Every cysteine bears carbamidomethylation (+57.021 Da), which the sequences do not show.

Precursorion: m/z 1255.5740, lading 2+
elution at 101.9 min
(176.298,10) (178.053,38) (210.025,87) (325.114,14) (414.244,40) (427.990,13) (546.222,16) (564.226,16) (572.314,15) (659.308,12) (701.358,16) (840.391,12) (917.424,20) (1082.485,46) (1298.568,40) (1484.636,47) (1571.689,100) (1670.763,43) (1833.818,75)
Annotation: y15 1571.689 | y17 1833.818 | y14 1484.636 | y10 1082.485 | y16 1670.763 | y12 1298.568 | y4 414.244 | y17^2 917.424 | b5 564.226 | y7 701.358 | b5-18 546.222 | y6 572.314 | b6-18 659.308 | b7 840.391
ID: TEEGFIYVSSVTDHEDESAPAAR
Conf.: 90%
Alternatives: n/a
Mods: none
Elemental formula: C107H160N28O42
Explained intensity: 75%
Cleavages seen: 10 of 22
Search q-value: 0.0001
Order not fixed by the main ion series: T1-F5, S10-V11, T12-D13, H14-D16, S18-A19, P20-R23

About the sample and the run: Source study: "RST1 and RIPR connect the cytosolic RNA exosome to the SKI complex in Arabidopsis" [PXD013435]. The biological material was derived from Arabidopsis thaliana. Sample details: strain: Col-0; material: flower buds. Protein cleavage by trypsin. Spectrometer: Q Exactive.